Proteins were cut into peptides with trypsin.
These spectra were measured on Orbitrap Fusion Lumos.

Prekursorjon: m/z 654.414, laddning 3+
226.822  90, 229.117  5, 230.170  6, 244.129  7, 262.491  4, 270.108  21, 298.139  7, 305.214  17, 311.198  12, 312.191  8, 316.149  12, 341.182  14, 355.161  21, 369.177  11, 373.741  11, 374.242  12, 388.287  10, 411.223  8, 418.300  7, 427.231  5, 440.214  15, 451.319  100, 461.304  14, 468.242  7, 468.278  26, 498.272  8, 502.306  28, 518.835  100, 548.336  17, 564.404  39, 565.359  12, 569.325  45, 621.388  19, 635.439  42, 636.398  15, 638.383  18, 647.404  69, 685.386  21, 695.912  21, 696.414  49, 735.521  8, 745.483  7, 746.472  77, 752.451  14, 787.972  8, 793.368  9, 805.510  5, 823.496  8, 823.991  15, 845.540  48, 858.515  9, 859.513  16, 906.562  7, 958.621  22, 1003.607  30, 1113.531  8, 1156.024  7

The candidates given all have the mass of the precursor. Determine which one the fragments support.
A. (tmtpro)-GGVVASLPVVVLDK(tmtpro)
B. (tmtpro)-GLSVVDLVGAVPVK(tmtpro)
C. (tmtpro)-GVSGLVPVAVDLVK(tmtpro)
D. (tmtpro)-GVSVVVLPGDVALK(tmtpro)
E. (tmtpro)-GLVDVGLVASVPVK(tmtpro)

Choose D, (tmtpro)-GVSVVVLPGDVALK(tmtpro). Count the b and y ions that match: 1 for A, 1 for B, 3 for C, 12 for D and 1 for E.

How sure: very strong
Peak labels:
- y1 +K(tmtpro), 451.32
- y2 +L, 564.40
- y3 +A, 635.44
- y6 +GDV, 906.56
- y7 +P, 1003.61
- y7^2+, 502.31
- b2 +(tmtpro)-GV, 461.30
- b3 +S, 548.34
- b4 +V, 647.40
- b5 +V, 746.47
- b6 +V, 845.54
- b7 +L, 958.62
- int. PGD, 270.11
- int. PGDV, 369.18
- int. PGDVA, 440.21
- tag ion, 305.21